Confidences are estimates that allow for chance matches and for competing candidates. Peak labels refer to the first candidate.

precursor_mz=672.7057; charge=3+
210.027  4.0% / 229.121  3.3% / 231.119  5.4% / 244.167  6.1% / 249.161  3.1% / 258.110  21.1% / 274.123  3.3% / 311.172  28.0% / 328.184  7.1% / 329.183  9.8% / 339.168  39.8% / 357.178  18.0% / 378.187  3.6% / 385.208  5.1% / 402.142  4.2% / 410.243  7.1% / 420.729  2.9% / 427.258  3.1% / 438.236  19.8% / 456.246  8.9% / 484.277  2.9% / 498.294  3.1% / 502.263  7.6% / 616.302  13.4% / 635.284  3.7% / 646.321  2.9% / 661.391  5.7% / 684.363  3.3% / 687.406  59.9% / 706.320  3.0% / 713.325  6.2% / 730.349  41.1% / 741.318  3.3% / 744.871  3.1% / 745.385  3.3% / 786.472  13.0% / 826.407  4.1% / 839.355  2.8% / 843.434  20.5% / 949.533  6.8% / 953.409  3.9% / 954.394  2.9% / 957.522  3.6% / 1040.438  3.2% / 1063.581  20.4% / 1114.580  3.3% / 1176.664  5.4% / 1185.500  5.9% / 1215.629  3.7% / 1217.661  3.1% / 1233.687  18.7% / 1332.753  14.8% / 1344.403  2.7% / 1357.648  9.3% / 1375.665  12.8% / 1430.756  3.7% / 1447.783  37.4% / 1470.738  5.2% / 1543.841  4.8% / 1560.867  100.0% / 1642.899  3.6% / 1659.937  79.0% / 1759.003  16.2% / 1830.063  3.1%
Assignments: 687.406 = y6; 786.472 = y7; 949.533 = y8; 1063.581 = y9; 1176.664 = y10; 1233.687 = y11; 1332.753 = y12; 1447.783 = y13; 1560.867 = y14; 1659.937 = y15; 1759.003 = y16; 258.110 = b3; 357.178 = b4; 456.246 = b5; 684.363 = b7; 1430.756 = y13-NH3; 1543.841 = y14-NH3; 1642.899 = y15-NH3; 339.168 = b4-H2O; 438.236 = b5-H2O; 329.183 = a4; 385.208 = internal IDVG; 427.258 = internal VVID
Rank 1: EGAVVIDVGINYVPDISKK
How sure: firm
Modified residues: none
Formula: C91H150N22O29
Precursor error: +0.7 ppm
Share of listed intensity explained: 66%
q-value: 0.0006
Protein's organism: Saccharomyces cerevisiae
Precursor neutral mass: 2015.095 Da
Order taken from the database: E1-A3, P14-K19

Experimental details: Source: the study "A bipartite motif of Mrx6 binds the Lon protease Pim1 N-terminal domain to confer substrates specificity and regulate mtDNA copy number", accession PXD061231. Sampled organism(s): Saccharomyces cerevisiae. Sample details: material: mitochondria. Digested with trypsin. Measurements were performed with impact II as the instrument. Fragment m/z values are singly charged equivalents where a charge could be assigned, and as recorded otherwise.